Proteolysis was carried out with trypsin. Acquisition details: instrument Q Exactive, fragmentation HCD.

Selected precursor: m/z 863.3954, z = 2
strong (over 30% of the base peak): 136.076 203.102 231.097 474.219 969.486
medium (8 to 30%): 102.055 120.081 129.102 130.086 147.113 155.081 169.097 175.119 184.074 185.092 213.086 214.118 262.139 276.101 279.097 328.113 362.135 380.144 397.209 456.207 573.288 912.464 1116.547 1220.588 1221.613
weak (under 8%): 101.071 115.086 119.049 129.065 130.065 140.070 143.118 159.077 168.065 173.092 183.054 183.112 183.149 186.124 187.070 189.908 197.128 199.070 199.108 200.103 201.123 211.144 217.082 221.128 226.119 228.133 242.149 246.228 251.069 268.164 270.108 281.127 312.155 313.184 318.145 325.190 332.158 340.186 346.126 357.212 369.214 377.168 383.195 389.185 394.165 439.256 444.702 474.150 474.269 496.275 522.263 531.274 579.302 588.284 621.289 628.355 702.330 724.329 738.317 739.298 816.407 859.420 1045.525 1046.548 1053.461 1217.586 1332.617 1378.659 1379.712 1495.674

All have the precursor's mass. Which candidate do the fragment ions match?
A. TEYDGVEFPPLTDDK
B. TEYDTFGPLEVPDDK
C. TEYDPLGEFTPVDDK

The answer is B. Matching b and y ions: 8 for A, 14 for B and 9 for C.

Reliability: 99%
Peaks accounted for: {"y1": 147.113, "y2": 262.139, "y3": 377.168, "y4": 474.219, "y5": 573.288, "y6": 702.330, "y8": 912.464, "y9": 969.486, "y10": 1116.547, "y11": 1217.586, "y12": 1332.617, "y13": 1495.674, "b2": 231.097, "b3": 394.165, "y1-H2O": 129.102, "y1-NH3": 130.086, "y4-H2O": 456.207, "b2-H2O": 213.086, "b6-H2O": 739.298, "a2": 203.102, "GP internal": 155.081, "PL-CO internal": 183.149, "VP internal": 197.128, "DT-H2O internal": 199.070, "PL internal": 211.144, "DT internal": 217.082, "GPL internal": 268.164, "YD internal": 279.097, "VPD internal": 312.155, "PDD internal": 328.113, "PLE internal": 340.186, "YDT-H2O internal": 362.135, "YDT internal": 380.144, "GPLE internal": 397.209, "PLEV internal": 439.256, "imm(E)": 102.055, "imm(F)": 120.081, "imm(Y)": 136.076}